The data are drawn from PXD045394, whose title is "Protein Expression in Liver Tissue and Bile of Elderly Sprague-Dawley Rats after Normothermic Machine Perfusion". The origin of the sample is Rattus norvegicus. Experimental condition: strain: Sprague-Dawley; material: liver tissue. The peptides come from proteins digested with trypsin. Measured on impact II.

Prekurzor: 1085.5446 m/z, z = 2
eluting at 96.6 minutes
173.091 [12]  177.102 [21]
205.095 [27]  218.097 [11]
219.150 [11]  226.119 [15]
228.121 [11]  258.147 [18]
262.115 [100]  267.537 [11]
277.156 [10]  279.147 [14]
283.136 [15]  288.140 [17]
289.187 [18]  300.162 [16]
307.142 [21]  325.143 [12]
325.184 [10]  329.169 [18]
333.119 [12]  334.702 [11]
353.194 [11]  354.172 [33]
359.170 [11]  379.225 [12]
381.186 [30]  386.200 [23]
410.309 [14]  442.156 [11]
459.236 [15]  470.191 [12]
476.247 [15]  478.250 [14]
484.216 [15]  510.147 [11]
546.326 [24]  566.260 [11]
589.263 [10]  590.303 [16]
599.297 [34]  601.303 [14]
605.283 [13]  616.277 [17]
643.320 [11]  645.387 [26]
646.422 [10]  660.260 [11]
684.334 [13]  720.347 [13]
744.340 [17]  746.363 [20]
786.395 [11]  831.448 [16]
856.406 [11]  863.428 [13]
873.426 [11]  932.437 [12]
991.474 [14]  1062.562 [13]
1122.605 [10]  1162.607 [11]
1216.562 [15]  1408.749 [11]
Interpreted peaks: 289.187 = y3 +AAK; 546.326 = y6 +SAV; 645.387 = y7 +V; 1162.607 = y11; 1408.749 = y13 +FV; 205.095 = b2 +GF; 262.115 = b3 +G; 616.277 = b6-H2O; 744.340 = b8-H2O; 991.474 = b10-NH3; 177.102 = a2
Match: GFGFPQGAFVTETWVSAVAAK
ID confidence: strong
Precursor error: -6.8 ppm | Source protein: aldehyde oxidase (Aox3, A0A8I5ZQJ3) | Precursor neutral mass: 2169.075 Da | Residues the ladder does not order: G1-F2, F4-A8, F9-V10, T11-W14, S16-V18, A19-K21